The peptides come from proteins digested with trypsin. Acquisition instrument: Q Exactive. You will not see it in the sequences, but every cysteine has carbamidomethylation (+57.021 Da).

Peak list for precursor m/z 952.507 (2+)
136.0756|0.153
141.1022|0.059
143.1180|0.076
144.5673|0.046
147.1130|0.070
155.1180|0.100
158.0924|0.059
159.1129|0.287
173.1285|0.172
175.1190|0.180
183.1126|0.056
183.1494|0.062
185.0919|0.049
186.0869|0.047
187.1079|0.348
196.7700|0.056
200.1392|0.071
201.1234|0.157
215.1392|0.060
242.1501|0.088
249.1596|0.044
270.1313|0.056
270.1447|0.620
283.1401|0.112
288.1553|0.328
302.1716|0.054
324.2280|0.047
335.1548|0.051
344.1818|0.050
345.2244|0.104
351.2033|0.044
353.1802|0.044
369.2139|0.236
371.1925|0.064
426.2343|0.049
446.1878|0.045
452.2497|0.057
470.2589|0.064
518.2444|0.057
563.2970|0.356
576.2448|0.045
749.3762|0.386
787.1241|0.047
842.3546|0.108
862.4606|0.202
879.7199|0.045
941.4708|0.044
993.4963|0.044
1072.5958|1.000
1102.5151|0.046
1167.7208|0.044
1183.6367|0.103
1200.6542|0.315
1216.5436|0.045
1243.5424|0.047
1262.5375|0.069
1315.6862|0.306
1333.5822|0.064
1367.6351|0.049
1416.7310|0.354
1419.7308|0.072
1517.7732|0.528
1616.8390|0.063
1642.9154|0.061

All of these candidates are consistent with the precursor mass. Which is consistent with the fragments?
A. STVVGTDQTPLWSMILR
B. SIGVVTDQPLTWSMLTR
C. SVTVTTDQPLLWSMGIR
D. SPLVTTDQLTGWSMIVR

C, that is, SVTVTTDQPLLWSMGIR. Ion types: b and y; matched: 4 for A, 2 for B, 13 for C and 2 for D.

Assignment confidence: 90%
Peak assignments:
- 175.1190: y1
- 345.2244: y3
- 563.2970: y5
- 749.3762: y6
- 862.4606: y7
- 1072.5958: y9
- 1200.6542: y10
- 1315.6862: y11
- 1416.7310: y12
- 1517.7732: y13
- 1616.8390: y14
- 187.1079: b2
- 288.1553: b3
- 158.0924: y1-NH3
- 1183.6367: y10-NH3
- 270.1447: b3-H2O
- 369.2139: b4-H2O
- 470.2589: b5-H2O
- 159.1129: a2
- 173.1285: VT-CO internal
- 183.1126: VT-H2O internal
- 201.1234: VT internal
- 302.1716: TVT internal
- 324.2280: PLL internal
- 446.1878: TTDQ internal
- 518.2444: LWSM internal